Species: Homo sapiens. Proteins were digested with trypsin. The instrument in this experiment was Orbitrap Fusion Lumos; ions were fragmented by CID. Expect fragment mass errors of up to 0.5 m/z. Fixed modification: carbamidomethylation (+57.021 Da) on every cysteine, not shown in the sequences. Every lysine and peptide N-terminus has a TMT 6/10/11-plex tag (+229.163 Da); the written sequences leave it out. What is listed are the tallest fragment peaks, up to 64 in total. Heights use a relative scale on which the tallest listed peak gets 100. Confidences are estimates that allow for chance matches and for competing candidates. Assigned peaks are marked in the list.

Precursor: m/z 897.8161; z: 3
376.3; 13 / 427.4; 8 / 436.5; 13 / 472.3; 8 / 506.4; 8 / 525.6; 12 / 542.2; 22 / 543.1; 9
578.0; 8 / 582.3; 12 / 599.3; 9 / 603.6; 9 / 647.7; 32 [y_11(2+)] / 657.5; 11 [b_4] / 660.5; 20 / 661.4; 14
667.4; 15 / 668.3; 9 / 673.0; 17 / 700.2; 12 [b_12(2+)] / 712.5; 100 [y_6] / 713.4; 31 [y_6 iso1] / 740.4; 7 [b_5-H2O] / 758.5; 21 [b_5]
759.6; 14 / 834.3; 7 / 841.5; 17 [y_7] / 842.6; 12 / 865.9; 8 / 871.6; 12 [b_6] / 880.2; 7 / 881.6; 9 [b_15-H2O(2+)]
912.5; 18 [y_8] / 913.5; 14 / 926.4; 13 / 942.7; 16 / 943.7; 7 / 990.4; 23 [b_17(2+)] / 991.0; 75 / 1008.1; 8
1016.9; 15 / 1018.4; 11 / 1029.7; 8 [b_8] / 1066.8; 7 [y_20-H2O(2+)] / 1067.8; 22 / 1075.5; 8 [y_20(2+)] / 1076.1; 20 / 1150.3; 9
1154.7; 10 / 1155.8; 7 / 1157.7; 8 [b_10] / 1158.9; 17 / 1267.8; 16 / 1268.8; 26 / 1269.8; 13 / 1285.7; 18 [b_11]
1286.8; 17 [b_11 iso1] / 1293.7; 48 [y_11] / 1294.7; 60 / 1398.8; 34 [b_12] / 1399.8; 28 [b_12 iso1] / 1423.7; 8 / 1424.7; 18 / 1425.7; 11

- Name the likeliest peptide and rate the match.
  ALQDTLASAGQIPFHAEPPETIR (almost certain)

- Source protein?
  Disrupted in schizophrenia 1 protein (DISC1, Q9NRI5), residues 522 to 544.

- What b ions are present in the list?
  b4, b5, b6, b8, b10, b11, b12 and b17.